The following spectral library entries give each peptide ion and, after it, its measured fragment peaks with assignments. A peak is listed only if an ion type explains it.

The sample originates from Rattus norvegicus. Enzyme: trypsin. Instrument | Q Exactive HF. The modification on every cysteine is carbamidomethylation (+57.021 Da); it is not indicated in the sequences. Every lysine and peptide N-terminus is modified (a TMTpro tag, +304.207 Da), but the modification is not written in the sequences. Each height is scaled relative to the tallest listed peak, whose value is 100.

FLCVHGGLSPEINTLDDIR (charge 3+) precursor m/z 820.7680
<pre>
[110.071] 100 [Imm-H]
[120.081] 12 [Imm-F]
[175.119] 18 [y1]
[288.203] 85 [y2]
[403.230] 18 [y3]
[452.283] 16 [b1]
[565.368] 28 [b2]
[697.404] 10 [a3]
[725.398] 79 [b3]
[796.472] 18 [a4]
[824.467] 78 [b4]
[846.432] 19 [y7]
[933.531] 21 [a5]
[959.518] 30 [y8]
[961.525] 30 [b5]
[1018.547] 39 [b6]
[1075.568] 77 [b7]
[1088.559] 15 [y9]
[1160.657] 31 [a8]
[1185.612] 94 [y10]
[1188.653] 27 [b8]
[1247.689] 9 [a9]
[1257.675] 33 [b9-H2O]
[1272.645] 51 [y11]
[1275.684] 24 [b9]
[1385.730] 12 [y12]
[1442.750] 24 [y13]
[1499.771] 62 [y14]
[1501.781] 20 [b11]
[1636.830] 25 [y15]
[2460.292] 24 [prec]
</pre>
Est. probability: 0.99